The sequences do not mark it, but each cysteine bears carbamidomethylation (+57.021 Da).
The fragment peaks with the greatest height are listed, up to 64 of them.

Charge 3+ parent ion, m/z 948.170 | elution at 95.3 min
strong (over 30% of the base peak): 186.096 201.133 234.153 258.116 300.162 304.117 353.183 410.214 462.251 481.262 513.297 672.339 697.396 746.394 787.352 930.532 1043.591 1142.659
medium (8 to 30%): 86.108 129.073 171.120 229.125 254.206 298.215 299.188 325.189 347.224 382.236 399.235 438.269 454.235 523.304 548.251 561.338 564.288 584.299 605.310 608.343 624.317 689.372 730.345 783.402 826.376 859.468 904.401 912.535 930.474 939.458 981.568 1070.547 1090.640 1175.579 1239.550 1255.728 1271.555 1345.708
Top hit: EQIGITDSMLSVAQNIVLALGQVDLSK (fairly high)
Modified residues: none; Theoretical neutral mass: 2841.5158 Da; Protein match: Hop family outer membrane protein HopF (hopF, A0ABD7CBK3); Residues the ladder does not order: E1-N15, L18-A19, Q22-V23, L25-K27
Marked peaks:
347.22 → y3
353.18 → b3-H2O
462.25 → y4
513.30 → y10-H2O++
624.32 → b6-H2O
672.34 → y6-NH3
689.37 → y6
746.39 → y7
826.38 → b8-H2O
859.47 → y8
1043.59 → y10
1142.66 → y11
1255.73 → y12

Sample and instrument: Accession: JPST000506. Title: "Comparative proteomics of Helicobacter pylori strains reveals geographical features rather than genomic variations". Experimental condition: organism: Helicobacter pylori. The sample was digested using trypsin.